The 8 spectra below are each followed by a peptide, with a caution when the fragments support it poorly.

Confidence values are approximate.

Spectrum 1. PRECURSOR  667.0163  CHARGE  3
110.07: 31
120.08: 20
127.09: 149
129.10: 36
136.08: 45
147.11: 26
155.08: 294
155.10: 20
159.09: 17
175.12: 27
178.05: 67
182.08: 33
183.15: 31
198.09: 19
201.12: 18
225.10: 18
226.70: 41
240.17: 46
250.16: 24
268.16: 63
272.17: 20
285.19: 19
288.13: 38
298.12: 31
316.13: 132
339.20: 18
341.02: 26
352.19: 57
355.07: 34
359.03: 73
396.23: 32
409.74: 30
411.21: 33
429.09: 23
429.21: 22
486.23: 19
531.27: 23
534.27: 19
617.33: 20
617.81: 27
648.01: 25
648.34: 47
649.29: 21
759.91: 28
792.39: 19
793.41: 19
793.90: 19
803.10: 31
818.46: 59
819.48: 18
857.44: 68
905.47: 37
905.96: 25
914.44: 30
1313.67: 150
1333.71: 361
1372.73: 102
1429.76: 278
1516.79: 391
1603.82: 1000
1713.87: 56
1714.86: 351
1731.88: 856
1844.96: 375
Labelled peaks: 127.09 [a2], 136.08 [imm Y], 155.08 [b2], 175.12 [y1], 240.17 [a3], 250.16 [b3-H2O], 268.16 [b3], 272.17 [y2], 339.20 [int PIQ], 396.23 [b4], 409.74 [y6 2+], 531.27 [y8 2+], 648.01 [y17 3+], 648.34 [y17 3+ 13C], 793.41 [y14-H2O 2+], 793.90 [y14-NH3 2+], 818.46 [y6], 857.44 [y15-H2O 2+], 1372.73 [y11], 1429.76 [y12], 1516.79 [y13], 1603.82 [y14], 1713.87 [y15-H2O], 1714.86 [y15-NH3], 1731.88 [y15], 1844.96 [y16]
Best candidate: GPIQSSGPTIQDYLNRPR
Estimated confidence: fairly confident

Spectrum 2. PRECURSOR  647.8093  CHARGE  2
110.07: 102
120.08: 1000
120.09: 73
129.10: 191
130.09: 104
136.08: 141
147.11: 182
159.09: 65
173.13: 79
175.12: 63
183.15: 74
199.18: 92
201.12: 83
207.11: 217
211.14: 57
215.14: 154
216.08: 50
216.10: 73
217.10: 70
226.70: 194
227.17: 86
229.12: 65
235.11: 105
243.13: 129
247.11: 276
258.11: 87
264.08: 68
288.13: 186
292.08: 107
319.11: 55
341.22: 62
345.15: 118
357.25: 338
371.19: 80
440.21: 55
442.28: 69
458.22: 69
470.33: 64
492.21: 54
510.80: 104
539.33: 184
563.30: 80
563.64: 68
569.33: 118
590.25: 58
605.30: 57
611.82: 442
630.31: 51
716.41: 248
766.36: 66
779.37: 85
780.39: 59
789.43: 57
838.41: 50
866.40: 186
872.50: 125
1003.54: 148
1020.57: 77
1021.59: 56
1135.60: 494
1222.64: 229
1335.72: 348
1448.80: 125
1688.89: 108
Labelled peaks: 120.08 [imm F], 175.12 [y1], 264.08 [a2], 292.08 [b2], 569.33 [y5], 716.41 [y6], 872.50 [y8], 1003.54 [y9]
Best candidate: C(cam)MMGVFPPISR
Estimated confidence: leaning

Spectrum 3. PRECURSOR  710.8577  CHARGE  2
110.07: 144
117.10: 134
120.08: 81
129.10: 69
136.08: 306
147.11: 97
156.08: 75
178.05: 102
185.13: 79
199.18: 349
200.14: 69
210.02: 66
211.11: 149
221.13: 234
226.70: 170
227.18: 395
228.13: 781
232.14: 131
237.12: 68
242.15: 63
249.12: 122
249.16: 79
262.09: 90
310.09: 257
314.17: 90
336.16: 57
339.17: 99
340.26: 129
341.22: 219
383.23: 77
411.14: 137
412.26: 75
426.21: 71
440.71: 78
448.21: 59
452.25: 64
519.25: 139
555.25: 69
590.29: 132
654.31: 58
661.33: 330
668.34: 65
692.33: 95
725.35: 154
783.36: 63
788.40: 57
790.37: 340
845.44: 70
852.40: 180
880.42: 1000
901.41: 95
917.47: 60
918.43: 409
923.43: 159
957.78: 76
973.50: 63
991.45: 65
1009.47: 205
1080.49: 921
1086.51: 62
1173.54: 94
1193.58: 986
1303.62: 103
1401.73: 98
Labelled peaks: 110.07 [imm H], 156.08 [y1], 185.13 [int LA], 200.14 [a2], 211.11 [b2-NH3], 228.13 [b2], 242.15 [int QL], 314.17 [int LAE], 341.22 [b3], 412.26 [b4], 426.21 [y4], 440.71 [y8 2+], 555.25 [y5], 654.31 [int PDLEQA], 661.33 [y12 2+], 668.34 [y6], 783.36 [y7], 880.42 [y8], 991.45 [y9-H2O], 1009.47 [y9], 1080.49 [y10], 1193.58 [y11], 1303.62 [y12-H2O]
Best candidate: VQLAEPDLEQAAH
Estimated confidence: confident
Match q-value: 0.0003

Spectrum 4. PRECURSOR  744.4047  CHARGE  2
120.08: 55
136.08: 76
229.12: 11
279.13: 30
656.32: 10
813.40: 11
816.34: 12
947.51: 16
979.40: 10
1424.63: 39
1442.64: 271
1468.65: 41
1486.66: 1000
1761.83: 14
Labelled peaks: 120.08 [imm F], 947.51 [y8]
Best candidate: ALDQLSNPELLFK
Estimated confidence: tentative

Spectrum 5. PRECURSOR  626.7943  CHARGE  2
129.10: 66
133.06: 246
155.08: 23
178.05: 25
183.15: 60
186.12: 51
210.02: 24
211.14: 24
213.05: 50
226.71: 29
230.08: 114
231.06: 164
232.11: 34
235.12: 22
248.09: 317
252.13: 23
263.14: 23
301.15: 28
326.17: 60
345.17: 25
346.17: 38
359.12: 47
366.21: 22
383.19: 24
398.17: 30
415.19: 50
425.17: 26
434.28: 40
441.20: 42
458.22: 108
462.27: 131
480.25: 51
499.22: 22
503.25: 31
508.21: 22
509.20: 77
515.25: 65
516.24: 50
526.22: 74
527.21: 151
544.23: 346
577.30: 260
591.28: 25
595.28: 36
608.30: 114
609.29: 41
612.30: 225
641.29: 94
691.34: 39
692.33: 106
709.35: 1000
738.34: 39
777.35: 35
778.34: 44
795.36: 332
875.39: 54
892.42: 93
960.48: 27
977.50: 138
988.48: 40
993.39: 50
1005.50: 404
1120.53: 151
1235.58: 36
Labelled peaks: 133.06 [y1], 155.08 [int PG], 183.15 [int PI-CO], 186.12 [b2], 211.14 [int PI], 230.08 [y2-H2O], 231.06 [y2-NH3], 248.09 [y2], 252.13 [int PPG], 301.15 [b3], 326.17 [int PID], 359.12 [int DNE], 383.19 [int GPID], 415.19 [b4], 441.20 [y4-NH3], 458.22 [y4], 462.27 [int PPGPI], 503.25 [b10 2+], 515.25 [y5], 516.24 [a5], 526.22 [b5-H2O], 527.21 [b5-NH3], 544.23 [b5], 577.30 [int PPGPID], 612.30 [y6], 641.29 [b6], 691.34 [y7-H2O], 692.33 [y7-NH3], 709.35 [y7], 738.34 [b7], 777.35 [b8-H2O], 778.34 [b8-NH3], 795.36 [b8], 875.39 [b9-NH3], 892.42 [b9], 977.50 [a10], 988.48 [b10-NH3], 1005.50 [b10], 1120.53 [b11]
Best candidate: GKDNEPPGPIDN
Estimated confidence: confident
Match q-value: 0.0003

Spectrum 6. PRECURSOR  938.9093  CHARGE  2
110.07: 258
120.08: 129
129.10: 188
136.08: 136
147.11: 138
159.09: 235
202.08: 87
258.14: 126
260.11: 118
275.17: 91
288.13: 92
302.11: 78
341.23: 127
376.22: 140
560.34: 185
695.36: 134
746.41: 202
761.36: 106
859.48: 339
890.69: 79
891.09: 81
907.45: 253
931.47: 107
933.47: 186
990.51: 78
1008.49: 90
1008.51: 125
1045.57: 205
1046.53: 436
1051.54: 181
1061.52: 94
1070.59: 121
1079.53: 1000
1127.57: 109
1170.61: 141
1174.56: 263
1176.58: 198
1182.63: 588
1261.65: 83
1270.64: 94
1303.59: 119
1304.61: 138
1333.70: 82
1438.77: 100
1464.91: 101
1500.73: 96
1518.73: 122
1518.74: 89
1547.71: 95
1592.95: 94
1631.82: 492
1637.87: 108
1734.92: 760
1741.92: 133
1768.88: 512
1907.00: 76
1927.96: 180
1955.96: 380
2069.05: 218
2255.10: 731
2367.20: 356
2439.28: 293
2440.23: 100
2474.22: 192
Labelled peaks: 120.08 [imm F], 136.08 [imm Y], 159.09 [imm W], 202.08 [b2], 761.36 [y5], 931.47 [y7], 1174.56 [y9], 1303.59 [y10]
Best candidate: NSEGWEQN(deam)GLYEFFR
Estimated confidence: tentative

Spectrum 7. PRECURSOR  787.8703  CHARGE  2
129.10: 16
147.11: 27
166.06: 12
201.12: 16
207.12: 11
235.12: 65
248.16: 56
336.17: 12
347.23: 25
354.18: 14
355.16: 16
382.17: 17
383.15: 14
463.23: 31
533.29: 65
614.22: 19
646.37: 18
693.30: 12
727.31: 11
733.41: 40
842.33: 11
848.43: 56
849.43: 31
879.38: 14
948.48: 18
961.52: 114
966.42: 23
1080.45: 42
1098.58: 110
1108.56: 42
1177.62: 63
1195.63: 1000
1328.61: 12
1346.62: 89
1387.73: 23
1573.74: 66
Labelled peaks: 129.10 [y1-H2O], 147.11 [y1], 201.12 [a2], 207.12 [int PH-CO], 235.12 [int PH], 248.16 [y2], 347.23 [y3], 463.23 [int PHLD], 533.29 [y5], 614.22 [b5], 646.37 [y6], 727.31 [b6], 733.41 [y7], 842.33 [b7], 848.43 [y8], 961.52 [y9], 1098.58 [y10], 1177.62 [y11-H2O], 1195.63 [y11], 1328.61 [y12-H2O], 1346.62 [y12]
Best candidate: DLC(triox)PHLDSIGEVTK
Estimated confidence: fairly confident

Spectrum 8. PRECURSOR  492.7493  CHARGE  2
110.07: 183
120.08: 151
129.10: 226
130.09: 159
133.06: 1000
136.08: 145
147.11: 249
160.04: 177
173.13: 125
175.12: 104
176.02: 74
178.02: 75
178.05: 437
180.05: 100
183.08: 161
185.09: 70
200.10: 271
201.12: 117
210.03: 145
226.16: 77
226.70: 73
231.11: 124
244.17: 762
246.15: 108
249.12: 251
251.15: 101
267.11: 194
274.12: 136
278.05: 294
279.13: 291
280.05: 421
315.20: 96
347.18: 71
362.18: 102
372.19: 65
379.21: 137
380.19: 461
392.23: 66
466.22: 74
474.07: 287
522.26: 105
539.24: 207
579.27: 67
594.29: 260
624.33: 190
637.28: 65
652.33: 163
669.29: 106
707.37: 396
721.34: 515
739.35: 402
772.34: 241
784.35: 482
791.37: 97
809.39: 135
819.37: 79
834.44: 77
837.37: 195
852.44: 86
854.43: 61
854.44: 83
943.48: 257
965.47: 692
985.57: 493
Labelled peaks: 110.07 [imm H], 133.06 [y1], 246.15 [y2], 251.15 [b2], 362.18 [b3-NH3], 379.21 [b3], 539.24 [b4], 721.34 [b6-H2O], 739.35 [b6], 834.44 [b7-H2O], 852.44 [b7]
Best candidate: IHQC(cam)ISIN
Estimated confidence: confident
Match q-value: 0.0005

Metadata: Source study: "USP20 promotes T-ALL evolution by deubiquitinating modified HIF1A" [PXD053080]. The sample was obtained from Homo sapiens. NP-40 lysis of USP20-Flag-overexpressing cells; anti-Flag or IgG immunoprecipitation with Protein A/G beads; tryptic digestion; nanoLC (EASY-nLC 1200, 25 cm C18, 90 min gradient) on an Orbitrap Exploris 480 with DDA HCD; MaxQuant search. The proteins were cleaved with trypsin. Acquired on Orbitrap Exploris 480. These are deconvoluted peaks, so an ion of higher charge, the precursor included, can appear at its 1+ m/z.